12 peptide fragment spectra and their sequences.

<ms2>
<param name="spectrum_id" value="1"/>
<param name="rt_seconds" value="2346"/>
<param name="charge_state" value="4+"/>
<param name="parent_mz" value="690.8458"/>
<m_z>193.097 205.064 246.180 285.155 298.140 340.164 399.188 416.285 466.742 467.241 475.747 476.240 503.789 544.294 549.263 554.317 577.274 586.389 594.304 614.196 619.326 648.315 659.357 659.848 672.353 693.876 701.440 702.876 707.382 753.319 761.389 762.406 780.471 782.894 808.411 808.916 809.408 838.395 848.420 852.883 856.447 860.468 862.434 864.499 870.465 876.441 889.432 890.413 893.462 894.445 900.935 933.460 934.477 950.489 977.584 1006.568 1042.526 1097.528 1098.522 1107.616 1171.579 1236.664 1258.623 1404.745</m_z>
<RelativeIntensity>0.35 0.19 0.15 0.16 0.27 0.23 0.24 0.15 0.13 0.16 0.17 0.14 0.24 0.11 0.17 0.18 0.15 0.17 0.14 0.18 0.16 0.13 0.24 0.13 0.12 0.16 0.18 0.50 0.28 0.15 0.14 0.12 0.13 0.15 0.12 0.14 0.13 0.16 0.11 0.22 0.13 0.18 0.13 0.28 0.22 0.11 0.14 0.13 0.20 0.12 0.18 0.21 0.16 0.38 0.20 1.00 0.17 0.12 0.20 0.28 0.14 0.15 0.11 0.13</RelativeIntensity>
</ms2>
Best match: QLHNTLWGM(+15.99)VC(+57.02)PAETPEGHAVGLVK (high)
Annotation: 205.06: internal-GM(+15.99) | 246.18: y2 | 298.14: internal-PAE | 399.19: internal-PAET | 416.29: y4 | 466.74: b8-H2O++ | 467.24: b8-NH3++ | 475.75: b8++ | 503.79: y10++ | 549.26: b9++ | 554.32: y11++ | 577.27: b5-NH3 | 586.39: y6 | 594.30: b5 | 693.88: y14-H2O++ | 702.88: y14++ | 707.38: b6 | 780.47: y8 | 782.89: y15++ | 876.44: b7-NH3 | 893.46: b7 | 933.46: b8-NH3 | 950.49: b8 | 1006.57: y10 | 1097.53: b9 | 1107.62: y11 | 1236.66: y12 | 1404.75: y14

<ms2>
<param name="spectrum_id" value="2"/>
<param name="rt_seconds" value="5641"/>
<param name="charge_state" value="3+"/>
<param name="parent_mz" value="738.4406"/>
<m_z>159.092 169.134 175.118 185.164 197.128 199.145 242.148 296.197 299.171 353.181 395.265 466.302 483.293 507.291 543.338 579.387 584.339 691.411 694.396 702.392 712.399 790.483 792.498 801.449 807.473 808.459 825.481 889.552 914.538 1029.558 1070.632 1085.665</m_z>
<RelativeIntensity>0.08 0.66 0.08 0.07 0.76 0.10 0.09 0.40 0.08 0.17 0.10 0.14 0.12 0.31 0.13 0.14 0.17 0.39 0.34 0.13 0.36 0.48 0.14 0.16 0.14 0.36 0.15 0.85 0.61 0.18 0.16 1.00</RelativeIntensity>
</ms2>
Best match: QIQITQLFGVPVVVALNVFK (high)
Annotation: 197.13: y3++ | 199.15: internal-VV | 242.15: b2 | 296.20: internal-VPV | 299.17: internal-ALN | 353.18: b3-NH3 | 395.27: internal-VPVV | 466.30: internal-PVVVA | 483.29: b4 | 507.29: y4 | 543.34: y10++ | 579.39: internal-PVVVAL | 584.34: b5 | 691.41: y6 | 694.40: b6-H2O | 712.40: b6 | 790.48: y7 | 807.47: b7-H2O | 808.46: b7-NH3 | 825.48: b7 | 889.55: y8 | 1029.56: b9 | 1085.67: y10

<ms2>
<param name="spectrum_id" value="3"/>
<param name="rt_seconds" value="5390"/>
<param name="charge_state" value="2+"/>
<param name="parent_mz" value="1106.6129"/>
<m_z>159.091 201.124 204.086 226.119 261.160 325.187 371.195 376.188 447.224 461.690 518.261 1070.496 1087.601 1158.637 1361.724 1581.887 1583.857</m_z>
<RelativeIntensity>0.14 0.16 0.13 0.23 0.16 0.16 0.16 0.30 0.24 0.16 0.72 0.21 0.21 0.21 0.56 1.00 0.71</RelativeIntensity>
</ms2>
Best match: DLFAALPQVVAVDINDLGTIK (fairly high)
Annotation: 201.12: a2 | 226.12: internal-PQ | 261.16: internal-LF | 325.19: internal-PQV | 376.19: b3 | 447.22: b4 | 518.26: b5 | 1087.60: y10 | 1158.64: y11 | 1581.89: y15

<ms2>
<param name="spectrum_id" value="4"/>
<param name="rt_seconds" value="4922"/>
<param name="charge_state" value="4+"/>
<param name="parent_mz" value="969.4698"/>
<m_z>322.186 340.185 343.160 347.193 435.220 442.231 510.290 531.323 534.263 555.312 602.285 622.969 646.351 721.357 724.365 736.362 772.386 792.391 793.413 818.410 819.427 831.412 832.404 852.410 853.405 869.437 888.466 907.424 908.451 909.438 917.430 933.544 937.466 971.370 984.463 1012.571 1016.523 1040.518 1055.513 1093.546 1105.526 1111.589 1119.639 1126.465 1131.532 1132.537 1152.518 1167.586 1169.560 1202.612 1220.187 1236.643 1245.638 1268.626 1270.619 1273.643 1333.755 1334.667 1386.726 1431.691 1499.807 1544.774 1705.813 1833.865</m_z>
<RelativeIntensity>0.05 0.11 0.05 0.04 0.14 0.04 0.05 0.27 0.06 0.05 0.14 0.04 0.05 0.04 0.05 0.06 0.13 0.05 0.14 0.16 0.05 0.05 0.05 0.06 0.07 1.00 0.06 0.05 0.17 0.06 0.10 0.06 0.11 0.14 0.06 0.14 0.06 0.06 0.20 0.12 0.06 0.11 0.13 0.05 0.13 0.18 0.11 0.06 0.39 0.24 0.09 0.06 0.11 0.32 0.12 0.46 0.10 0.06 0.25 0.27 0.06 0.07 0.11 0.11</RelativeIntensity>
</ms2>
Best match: VIQQESYTYKDPITEFVEC(+57.02)LYVNFDFDGAQKK (fairly high)
Annotation: 531.32: y5 | 646.35: y6 | 793.41: y7 | 908.45: y8 | 917.43: y15++ | 1055.51: y9 | 1152.52: y10-NH3 | 1169.56: y10 | 1268.63: y11 | 1431.69: y12 | 1544.77: y13 | 1833.87: y15

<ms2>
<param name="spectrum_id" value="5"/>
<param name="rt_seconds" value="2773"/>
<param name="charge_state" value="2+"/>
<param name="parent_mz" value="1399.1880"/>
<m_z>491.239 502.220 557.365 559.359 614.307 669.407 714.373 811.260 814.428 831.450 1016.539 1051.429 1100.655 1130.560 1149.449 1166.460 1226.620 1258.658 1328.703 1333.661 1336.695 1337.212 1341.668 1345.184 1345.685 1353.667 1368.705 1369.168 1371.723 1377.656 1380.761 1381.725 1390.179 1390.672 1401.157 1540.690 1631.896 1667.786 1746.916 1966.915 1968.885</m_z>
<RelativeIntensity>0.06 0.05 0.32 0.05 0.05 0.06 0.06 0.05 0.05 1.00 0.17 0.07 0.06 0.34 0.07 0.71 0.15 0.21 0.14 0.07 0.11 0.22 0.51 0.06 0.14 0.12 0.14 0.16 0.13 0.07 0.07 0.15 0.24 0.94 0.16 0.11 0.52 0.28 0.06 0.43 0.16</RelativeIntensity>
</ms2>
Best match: DTEQYEREDFLIKPSDNLIVC(+57.02)GR (fairly high)
Annotation: 491.24: y4 | 814.43: y7-NH3 | 831.45: y7 | 1016.54: y17++ | 1051.43: b8 | 1130.56: y10 | 1149.45: b9-NH3 | 1166.46: b9 | 1226.62: y20++ | 1258.66: y11 | 1341.67: y22++ | 1371.72: y12 | 1390.18: p-H2O++ | 1390.67: p-NH3++ | 1631.90: y14 | 1667.79: b13 | 1746.92: y15 | 1966.92: b16

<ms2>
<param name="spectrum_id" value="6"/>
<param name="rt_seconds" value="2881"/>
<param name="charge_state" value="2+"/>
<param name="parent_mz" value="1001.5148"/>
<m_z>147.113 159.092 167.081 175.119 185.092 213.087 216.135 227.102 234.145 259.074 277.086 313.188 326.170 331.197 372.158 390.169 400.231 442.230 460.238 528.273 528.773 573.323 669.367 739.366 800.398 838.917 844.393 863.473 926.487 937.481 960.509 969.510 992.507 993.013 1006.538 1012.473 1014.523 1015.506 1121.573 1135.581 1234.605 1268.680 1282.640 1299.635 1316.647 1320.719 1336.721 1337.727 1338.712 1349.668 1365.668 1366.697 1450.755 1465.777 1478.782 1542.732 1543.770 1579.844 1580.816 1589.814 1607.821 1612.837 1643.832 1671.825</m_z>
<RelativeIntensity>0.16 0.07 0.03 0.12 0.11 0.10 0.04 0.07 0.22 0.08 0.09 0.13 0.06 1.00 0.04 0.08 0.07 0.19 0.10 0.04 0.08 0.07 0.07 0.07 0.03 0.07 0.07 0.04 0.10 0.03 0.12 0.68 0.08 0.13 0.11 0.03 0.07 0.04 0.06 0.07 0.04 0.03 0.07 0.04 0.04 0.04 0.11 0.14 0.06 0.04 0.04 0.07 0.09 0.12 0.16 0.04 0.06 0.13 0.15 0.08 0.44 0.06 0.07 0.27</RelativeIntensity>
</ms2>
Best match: EM(+15.99)LFEGGPRPWILEPSK (high)
Annotation: 147.11: y1 | 159.09: immonium W | 167.08: internal-PS-H2O | 185.09: internal-PS | 213.09: b2-CH4SO | 216.14: y2-H2O | 227.10: internal-EP | 234.15: y2 | 259.07: b2-H2O | 277.09: b2 | 313.19: y3-H2O | 326.17: b3-CH4SO | 331.20: y3 | 372.16: b3-H2O | 390.17: b3 | 442.23: y4-H2O | 460.24: y4 | 573.32: y5 | 863.47: y15++ | 969.51: p-CH4SO++ | 992.51: p-H2O++ | 993.01: p-NH3++ | 1336.72: y12 | 1337.73: y12 M+1 | 1465.78: y13 | 1478.78: b13-CH4SO | 1607.82: b14-CH4SO | 1612.84: y14 | 1643.83: a14 | 1671.83: b14

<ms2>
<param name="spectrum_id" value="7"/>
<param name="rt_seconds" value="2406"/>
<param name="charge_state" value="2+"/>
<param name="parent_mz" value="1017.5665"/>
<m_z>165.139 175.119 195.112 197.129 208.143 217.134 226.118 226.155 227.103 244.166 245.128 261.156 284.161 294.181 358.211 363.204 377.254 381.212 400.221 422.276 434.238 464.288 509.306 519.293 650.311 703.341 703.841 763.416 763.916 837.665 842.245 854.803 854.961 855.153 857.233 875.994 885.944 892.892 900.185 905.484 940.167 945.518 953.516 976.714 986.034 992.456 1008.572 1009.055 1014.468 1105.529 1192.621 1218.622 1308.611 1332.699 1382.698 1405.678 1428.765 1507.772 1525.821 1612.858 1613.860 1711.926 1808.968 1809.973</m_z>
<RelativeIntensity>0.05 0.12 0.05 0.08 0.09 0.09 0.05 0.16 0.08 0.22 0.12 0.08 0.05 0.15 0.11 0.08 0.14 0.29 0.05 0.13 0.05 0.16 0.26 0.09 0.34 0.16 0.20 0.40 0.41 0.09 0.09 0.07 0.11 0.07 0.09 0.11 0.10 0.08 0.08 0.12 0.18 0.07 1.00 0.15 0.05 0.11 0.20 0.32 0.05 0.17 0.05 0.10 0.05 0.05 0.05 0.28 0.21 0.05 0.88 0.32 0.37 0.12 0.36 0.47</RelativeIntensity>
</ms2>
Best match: KPPVSPPLLLVQDSETTGR (high)
Annotation: 175.12: y1 | 195.11: internal-PP | 197.13: internal-PV | 208.14: b2-H2O | 226.16: b2 | 284.16: internal-PVS | 294.18: internal-PPV | 381.21: internal-PPVS | 422.28: b4 | 434.24: y4 | 509.31: b5 | 650.31: y6 | 763.42: y14++ | 763.92: y14++ M+1 | 953.52: y18++ | 992.46: y9 | 1008.57: p-H2O++ | 1009.06: p-NH3++ | 1105.53: y10 | 1218.62: y11 | 1428.77: y13 | 1525.82: y14 | 1612.86: y15 | 1613.86: y15 M+1 | 1711.93: y16 | 1808.97: y17 | 1809.97: y17 M+1

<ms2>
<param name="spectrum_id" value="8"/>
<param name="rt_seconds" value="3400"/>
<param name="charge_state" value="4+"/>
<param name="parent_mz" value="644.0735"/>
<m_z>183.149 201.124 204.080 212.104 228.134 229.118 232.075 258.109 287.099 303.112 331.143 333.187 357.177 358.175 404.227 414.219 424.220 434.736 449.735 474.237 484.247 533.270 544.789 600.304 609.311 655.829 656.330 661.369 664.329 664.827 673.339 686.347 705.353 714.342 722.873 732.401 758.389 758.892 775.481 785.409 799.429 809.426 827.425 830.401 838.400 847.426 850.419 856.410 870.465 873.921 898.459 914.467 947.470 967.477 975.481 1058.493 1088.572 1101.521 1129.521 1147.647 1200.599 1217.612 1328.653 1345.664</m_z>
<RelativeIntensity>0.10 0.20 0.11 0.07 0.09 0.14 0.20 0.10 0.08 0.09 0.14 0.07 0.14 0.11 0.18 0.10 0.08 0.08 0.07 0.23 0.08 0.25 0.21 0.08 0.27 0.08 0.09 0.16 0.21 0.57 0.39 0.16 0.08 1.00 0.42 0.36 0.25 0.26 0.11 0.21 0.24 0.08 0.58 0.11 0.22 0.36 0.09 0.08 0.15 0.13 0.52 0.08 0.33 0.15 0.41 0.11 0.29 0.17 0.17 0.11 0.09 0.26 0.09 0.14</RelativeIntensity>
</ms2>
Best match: ERVEEALAC(+57.02)AVQELQDAKEAASR (high)
Annotation: 201.12: internal-VE-CO | 204.08: internal-AC(+57.02)-CO | 228.13: internal-VQ | 229.12: internal-VE | 232.08: internal-AC(+57.02) | 258.11: internal-QE | 303.11: internal-AC(+57.02)A | 331.14: internal-C(+57.02)AV | 333.19: y3 | 357.18: internal-VQE | 404.23: y4 | 414.22: b7++ | 424.22: y8++ | 449.74: b8++ | 533.27: y5 | 544.79: y10++ | 600.30: y11-H2O++ | 609.31: y11++ | 661.37: y6 | 664.33: y12-H2O++ | 664.83: y12-NH3++ | 673.34: y12++ | 686.35: a6 | 714.34: b6 | 722.87: y13++ | 732.40: y7 | 758.39: y14++ | 758.89: y14++ M+1 | 799.43: a7 | 809.43: b7-H2O | 827.43: b7 | 830.40: y8-NH3 | 838.40: y15++ | 847.43: y8 | 870.47: a8 | 873.92: y16++ | 898.46: b8 | 975.48: y9 | 1058.49: b9 | 1088.57: y10 | 1129.52: b10 | 1200.60: y11-NH3 | 1217.61: y11 | 1328.65: y12-NH3 | 1345.66: y12

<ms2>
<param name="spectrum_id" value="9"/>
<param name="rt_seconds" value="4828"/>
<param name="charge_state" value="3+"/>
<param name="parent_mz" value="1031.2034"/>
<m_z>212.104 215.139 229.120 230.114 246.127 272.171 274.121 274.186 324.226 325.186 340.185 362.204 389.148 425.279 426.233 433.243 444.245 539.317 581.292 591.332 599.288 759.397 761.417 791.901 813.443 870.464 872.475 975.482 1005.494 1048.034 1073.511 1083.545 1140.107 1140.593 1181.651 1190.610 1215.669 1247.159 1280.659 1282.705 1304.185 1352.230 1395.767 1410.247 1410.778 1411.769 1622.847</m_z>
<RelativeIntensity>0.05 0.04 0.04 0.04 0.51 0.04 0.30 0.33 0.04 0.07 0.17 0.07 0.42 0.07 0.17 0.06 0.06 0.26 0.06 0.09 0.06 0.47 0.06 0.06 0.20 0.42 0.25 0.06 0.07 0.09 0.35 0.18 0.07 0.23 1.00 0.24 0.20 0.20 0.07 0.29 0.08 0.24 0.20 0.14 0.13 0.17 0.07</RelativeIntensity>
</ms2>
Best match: C(+57.02)LDPILTIAC(+57.02)TLAYRDPFVLPTQASQK (fairly high)
Annotation: 246.13: a2 | 274.12: b2 | 324.23: internal-PIL | 362.20: y3 | 389.15: b3 | 433.24: y4 | 599.29: b5 | 759.40: y7 | 872.48: y8 | 1048.03: y18++ | 1083.55: y19++ | 1140.11: y20++ | 1190.61: y21++ | 1215.67: y11 | 1247.16: y22++ | 1352.23: y24++

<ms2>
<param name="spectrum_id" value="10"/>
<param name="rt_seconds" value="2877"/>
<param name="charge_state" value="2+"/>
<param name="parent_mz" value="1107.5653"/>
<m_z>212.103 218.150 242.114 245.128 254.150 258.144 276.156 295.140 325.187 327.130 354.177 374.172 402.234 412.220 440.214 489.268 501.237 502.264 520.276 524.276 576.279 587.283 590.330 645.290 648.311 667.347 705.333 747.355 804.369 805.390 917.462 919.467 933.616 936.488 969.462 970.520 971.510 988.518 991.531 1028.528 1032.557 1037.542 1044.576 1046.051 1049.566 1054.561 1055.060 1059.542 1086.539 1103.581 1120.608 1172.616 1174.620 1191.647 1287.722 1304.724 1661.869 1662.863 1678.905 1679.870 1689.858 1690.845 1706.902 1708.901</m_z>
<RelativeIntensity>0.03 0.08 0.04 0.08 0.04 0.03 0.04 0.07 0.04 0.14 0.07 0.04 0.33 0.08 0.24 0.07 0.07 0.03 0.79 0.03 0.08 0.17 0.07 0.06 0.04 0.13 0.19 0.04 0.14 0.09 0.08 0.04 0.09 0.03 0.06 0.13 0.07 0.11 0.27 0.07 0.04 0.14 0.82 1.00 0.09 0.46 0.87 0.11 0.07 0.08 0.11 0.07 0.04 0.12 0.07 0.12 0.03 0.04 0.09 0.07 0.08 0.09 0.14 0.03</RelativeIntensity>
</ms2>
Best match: (+42.01)-M(+15.99)RYVASYLLAALGGNSSPSAK (fairly high)
Annotation: 218.15: y2 | 402.23: y4 | 489.27: y5 | 747.36: y8 | 804.37: y9 | 917.46: y10 | 988.52: y11 | 1059.54: y12 | 1172.62: y13 | 1661.87: b16-CH4SO | 1662.86: b16-CH4SO M+1

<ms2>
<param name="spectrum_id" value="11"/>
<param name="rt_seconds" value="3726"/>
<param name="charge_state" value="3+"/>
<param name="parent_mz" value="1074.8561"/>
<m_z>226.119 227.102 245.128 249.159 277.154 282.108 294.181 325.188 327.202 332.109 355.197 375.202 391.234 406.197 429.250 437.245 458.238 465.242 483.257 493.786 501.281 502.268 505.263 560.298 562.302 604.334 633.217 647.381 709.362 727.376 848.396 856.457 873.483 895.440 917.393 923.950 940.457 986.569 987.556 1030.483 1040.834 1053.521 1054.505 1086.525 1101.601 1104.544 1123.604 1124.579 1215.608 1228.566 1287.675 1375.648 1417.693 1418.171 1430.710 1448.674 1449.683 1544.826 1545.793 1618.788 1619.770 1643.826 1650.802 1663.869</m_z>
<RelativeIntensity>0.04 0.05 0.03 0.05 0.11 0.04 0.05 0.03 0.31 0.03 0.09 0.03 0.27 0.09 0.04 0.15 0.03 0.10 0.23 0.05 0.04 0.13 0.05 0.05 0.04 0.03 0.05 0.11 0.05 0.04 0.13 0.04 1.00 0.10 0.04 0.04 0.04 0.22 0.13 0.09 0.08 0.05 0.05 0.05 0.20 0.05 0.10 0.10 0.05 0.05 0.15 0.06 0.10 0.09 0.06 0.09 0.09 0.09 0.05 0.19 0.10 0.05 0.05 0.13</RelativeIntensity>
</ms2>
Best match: VNLFTDFDKYM(+15.99)TISDEWDIPEKQPFK (fairly high)
Annotation: 226.12: internal-QP | 227.10: internal-PE | 245.13: internal-PF | 277.15: y2-NH3 | 294.18: y2 | 327.20: b3 | 332.11: internal-SDE | 355.20: internal-PEK | 375.20: internal-NLF | 391.23: y3 | 437.25: y7++ | 483.26: internal-PEKQ | 493.79: y8++ | 501.28: y4-H2O | 502.27: y4-NH3 | 647.38: y5 | 727.38: internal-PEKQPF | 856.46: y7-NH3 | 873.48: y7 | 986.57: y8 | 1053.52: p-CH4SO+++ | 1101.60: y9 | 1287.68: y10 | 1448.67: y23++ | 1618.79: y13

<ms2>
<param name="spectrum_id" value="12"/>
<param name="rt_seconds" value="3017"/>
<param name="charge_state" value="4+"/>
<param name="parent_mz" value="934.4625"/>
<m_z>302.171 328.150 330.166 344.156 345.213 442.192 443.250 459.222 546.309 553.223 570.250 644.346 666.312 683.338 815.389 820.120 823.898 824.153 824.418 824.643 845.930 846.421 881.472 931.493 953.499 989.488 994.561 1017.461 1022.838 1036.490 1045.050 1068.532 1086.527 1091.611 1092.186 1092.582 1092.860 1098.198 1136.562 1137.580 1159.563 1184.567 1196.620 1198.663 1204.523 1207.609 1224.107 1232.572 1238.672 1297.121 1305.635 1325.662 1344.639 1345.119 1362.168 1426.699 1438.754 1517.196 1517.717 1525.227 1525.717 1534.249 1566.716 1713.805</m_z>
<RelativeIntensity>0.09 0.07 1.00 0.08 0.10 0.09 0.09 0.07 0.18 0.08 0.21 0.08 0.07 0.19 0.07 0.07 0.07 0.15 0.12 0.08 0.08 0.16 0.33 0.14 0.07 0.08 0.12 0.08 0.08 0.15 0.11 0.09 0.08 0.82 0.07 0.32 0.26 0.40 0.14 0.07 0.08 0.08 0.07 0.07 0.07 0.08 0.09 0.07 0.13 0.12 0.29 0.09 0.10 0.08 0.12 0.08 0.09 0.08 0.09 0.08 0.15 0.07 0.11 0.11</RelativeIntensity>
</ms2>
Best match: SEIIPETNQIYENDNKGVHDLEKDNFFSLTPK (fairly high)
Annotation: 302.17: a3 | 328.15: internal-PET | 330.17: b3 | 344.16: internal-TNQ | 345.21: y3 | 442.19: internal-PETN | 443.25: b4 | 570.25: internal-PETNQ | 683.34: internal-PETNQI | 845.93: y14++ | 953.50: y8 | 1022.84: y26+++ | 1045.05: y18++ | 1068.53: y9 | 1098.20: y28+++ | 1159.56: y20++ | 1196.62: y10 | 1224.11: y21++ | 1297.12: y22-NH3++ | 1305.64: y22++ | 1325.66: y11 | 1362.17: y23++ | 1438.75: y12 | 1525.23: y26-NH3++ | 1525.72: y26-NH3++ M+1

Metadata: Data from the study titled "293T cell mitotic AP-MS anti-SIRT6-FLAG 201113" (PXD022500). Sample: Homo sapiens. The study asks how SIRT6 and the anaphase-promoting complex (APC/C) regulate each other during mitosis. HEK293T cells stably expressing FLAG-tagged SIRT6 or an empty vector were arrested in mitosis with paclitaxel, and anti-FLAG immunoprecipitates were analysed by affinity purification mass spectrometry to find SIRT6 interaction partners. Sample conditions: strain: HEK293T; material: cells; treatment: paclitaxel (mitotic arrest); time: mitosis; medium: DMEM with 10% fetal bovine serum; extract: anti-FLAG immunoprecipitation, in-gel digest. Protease used: trypsin. Peptides were fragmented with HCD and the spectra were recorded on Q Exactive HF.